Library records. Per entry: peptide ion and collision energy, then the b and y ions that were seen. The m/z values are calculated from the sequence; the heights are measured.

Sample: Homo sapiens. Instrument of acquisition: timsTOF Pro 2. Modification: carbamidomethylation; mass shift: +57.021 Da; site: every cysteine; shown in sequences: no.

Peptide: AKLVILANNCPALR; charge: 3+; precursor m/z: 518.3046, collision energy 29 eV
  288.203 27 <y2+>
  313.223 38 <b3+>
  359.240 40 <y3+>
  412.292 39 <b4+>
  456.293 100 <y4+>
  469.295 15 <b9++>
  525.376 31 <b5+>
  549.310 19 <b10++>
  571.311 35 <y10++>
  616.324 36 <y5+>
  638.460 29 <b6+>
  709.497 8 <b7+>
  730.366 14 <y6+>
  844.409 15 <y7+>
  915.447 21 <y8+>

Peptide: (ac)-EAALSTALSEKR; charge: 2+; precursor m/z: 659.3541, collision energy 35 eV
  303.214 69 <y2+>
  432.257 25 <y3+>
  519.289 63 <y4+>
  632.373 12 <y5+>
  703.410 43 <y6+>
  804.457 42 <y7+>
  891.489 100 <y8+>
  1004.573 28 <y9+>
  1075.611 36 <y10+>
  1146.648 10 <y11+>

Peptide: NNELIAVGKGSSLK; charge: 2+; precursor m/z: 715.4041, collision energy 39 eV
  229.093 34 <b2+>
  260.197 16 <y2+>
  347.229 30 <y3+>
  358.136 100 <b3+>
  434.261 17 <y4+>
  471.220 35 <b4+>
  491.282 39 <y5+>
  584.304 7 <b5+>
  619.377 68 <y6+>
  655.341 42 <b6+>
  676.399 47 <y7+>
  775.467 30 <y8+>
  846.504 61 <y9+>
  959.588 36 <y10+>
  1072.672 59 <y11+>
  1083.579 17 <b11+>
  1201.715 16 <y12+>

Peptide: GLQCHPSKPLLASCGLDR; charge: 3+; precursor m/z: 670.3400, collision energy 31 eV
  390.677 40 <b7++>
  454.724 14 <b8++>
  459.202 38 <b4+>
  460.251 57 <y4+>
  502.763 100 <y9++>
  551.290 58 <y10++>
  559.792 60 <b10++>
  596.261 47 <b5+>
  615.337 45 <y11++>
  616.334 42 <b11++>
  620.282 87 <y5+>
  651.853 27 <b12++>
  695.369 69 <b13++>
  707.314 16 <y6+>
  707.380 49 <y13++>
  778.351 90 <y7+>
  803.895 79 <b15++>
  855.924 42 <y15++>
  891.435 38 <y8+>
  908.441 31 <b8+>
  919.954 51 <y16++>
  1004.519 31 <y9+>
  1101.572 13 <y10+>

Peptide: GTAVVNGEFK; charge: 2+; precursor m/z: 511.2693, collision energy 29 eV
  230.114 37 <b3+>
  294.181 20 <y2+>
  329.182 75 <b4+>
  423.224 39 <y3+>
  480.245 46 <y4+>
  594.288 60 <y5+>
  693.357 69 <y6+>
  792.425 100 <y7+>
  863.462 38 <y8+>

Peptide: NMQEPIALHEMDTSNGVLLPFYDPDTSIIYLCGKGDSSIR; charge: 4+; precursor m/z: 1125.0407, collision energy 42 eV
  374.149 50 <b3+>
  462.267 31 <y4+>
  634.315 100 <y6+>
  934.419 25 <b17++>
  990.961 11 <b18++>
  1047.503 48 <b19++>
  1202.578 30 <y21++>
  1259.120 11 <y22++>
  1315.662 12 <y23++>
  1597.698 12 <b14+>

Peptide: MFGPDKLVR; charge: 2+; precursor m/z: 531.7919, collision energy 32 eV
  387.271 82 <y3+>
  515.366 100 <y4+>
  630.393 78 <y5+>
  727.446 20 <y6+>
  784.468 94 <y7+>
  931.536 72 <y8+>

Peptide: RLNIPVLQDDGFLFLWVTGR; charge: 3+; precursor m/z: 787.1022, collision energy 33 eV
  333.188 98 <y3+>
  611.333 83 <b11++>
  618.336 63 <y5+>
  684.867 67 <b12++>
  731.420 100 <y6+>
  806.525 23 <b7+>
  878.488 19 <y7+>
  1221.659 42 <b11+>

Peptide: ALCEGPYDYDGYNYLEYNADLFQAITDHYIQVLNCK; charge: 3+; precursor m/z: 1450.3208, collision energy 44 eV
  307.143 48 <y2+>
  531.223 40 <b5+>
  534.270 60 <y4+>
  752.385 100 <y12++>
  791.339 82 <b7+>
  1132.062 48 <y19++>
  1184.456 15 <b10+>
  1278.115 37 <y21++>
  1404.541 32 <b12+>
  1416.189 72 <y23++>

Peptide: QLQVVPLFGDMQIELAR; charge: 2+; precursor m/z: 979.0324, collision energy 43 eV
  242.150 34 <b2+>
  370.208 53 <b3+>
  469.277 91 <b4+>
  488.283 13 <y4+>
  568.345 100 <b5+>
  601.367 24 <y5+>
  665.398 6 <b6+>
  860.466 17 <y7+>
  975.493 7 <y8+>
  1032.514 24 <y9+>
  1179.583 16 <y10+>
  1292.667 19 <y11+>
  1389.719 65 <y12+>
  1488.788 31 <y13+>
  1587.856 6 <y14+>
  1598.825 25 <b14+>

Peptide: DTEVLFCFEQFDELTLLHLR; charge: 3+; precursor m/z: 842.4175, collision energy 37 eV
  288.203 14 <y2+>
  346.124 28 <b3+>
  425.262 28 <y3+>
  445.193 100 <b4+>
  538.346 37 <y4+>
  555.319 18 <y9++>
  558.277 37 <b5+>
  651.430 13 <y5+>
  705.345 33 <b6+>
  752.478 29 <y6+>
  757.404 31 <y12++>
  830.938 55 <y13++>
  865.562 7 <y7+>
  910.954 31 <y14++>
  984.488 37 <y15++>
  994.604 15 <y8+>
  1041.030 49 <y16++>
  1090.564 17 <y17++>
  1109.631 16 <y9+>
  1155.085 6 <y18++>
  1256.700 13 <y10+>
  1384.758 12 <y11+>
  1513.801 14 <y12+>

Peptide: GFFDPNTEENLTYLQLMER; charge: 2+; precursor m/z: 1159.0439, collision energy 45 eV
  205.097 17 <b2+>
  304.162 28 <y2+>
  435.202 77 <y3+>
  467.193 59 <b4+>
  548.286 64 <y4+>
  676.345 30 <y5+>
  678.288 46 <b6+>
  779.336 29 <b7+>
  789.429 100 <y6+>
  908.378 13 <b8+>
  952.492 11 <y7+>
  1037.421 29 <b9+>
  1053.540 12 <y8+>
  1151.464 13 <b10+>
  1264.548 30 <b11+>
  1280.667 13 <y10+>
  1365.596 12 <b12+>
  1409.709 11 <y11+>
  1538.752 24 <y12+>
  1639.800 36 <y13+>
  1641.743 28 <b14+>